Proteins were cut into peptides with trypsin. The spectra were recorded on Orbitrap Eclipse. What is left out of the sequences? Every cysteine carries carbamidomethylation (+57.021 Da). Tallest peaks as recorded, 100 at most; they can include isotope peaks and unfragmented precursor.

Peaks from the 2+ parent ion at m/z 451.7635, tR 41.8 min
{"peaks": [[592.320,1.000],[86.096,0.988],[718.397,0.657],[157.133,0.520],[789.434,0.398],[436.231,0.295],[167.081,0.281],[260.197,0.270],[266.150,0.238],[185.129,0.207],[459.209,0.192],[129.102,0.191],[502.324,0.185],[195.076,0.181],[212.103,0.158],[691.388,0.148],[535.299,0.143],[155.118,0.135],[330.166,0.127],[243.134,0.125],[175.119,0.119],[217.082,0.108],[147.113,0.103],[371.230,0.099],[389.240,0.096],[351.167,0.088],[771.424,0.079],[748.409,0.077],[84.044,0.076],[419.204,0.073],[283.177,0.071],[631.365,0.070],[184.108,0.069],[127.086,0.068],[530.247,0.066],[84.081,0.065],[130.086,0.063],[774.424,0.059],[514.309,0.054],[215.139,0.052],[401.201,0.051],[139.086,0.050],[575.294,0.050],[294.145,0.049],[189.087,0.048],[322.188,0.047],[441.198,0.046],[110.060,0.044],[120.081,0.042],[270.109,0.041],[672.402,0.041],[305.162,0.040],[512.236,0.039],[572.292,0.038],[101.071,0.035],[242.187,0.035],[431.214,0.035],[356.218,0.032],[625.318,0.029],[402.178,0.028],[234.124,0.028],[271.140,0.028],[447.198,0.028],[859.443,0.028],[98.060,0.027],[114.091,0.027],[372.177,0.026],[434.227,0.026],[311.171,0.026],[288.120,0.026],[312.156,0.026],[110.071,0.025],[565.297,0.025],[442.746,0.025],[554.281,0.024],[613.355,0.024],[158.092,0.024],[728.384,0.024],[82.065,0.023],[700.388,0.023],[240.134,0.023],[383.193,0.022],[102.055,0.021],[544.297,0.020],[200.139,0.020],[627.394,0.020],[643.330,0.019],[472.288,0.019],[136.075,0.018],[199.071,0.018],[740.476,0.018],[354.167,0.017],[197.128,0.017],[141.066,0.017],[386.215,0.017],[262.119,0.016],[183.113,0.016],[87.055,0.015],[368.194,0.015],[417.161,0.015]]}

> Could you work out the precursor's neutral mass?
With 1.00728 as the proton mass, (m/z − 1.00728) × 2 = 901.512 Da.

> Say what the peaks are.
86.10 immonium L/I, 718.40 y6, 157.13 a2, 789.43 y7, 260.20 y2, 185.13 b2, 459.21 SELE internal, 129.10 y1-H2O, 502.32 y4, 330.17 SEL internal, 243.13 EL internal, 217.08 SE internal, 147.11 y1, 371.23 y3-H2O, 389.24 y3, 771.42 y7-H2O, 84.04 immonium E-H2O, 631.37 y5, 84.08 immonium K-NH3, 130.09 y1-NH3, 215.14 EL-CO internal, 401.20 b4, 189.09 SE-CO internal, 270.11 ASE-H2O internal, 242.19 y2-H2O, 356.22 LEL internal, 625.32 b6-H2O, 372.18 ELE internal, 288.12 ASE internal, 312.16 SEL-H2O internal, 613.36 y5-H2O, 700.39 y6-H2O, 383.19 b4-H2O, 102.06 immonium E, 643.33 b6, 199.07 SE-H2O internal, 354.17 ELE-H2O internal, 386.22 y7-H2O²⁺

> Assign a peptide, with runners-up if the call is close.
LASELELK
Probability correct: 99%
Next best: none

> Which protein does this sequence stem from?
Pyruvate dehydrogenase E1 component subunit alpha (KIW84_030066, A0A9D4XM73, Pisum sativum), residues 354 to 361.

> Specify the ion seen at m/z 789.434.
m/z 789.434 is identified as y7, representing the last 7 residues (ASELELK), charge 1+.

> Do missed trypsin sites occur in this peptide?
No site was missed.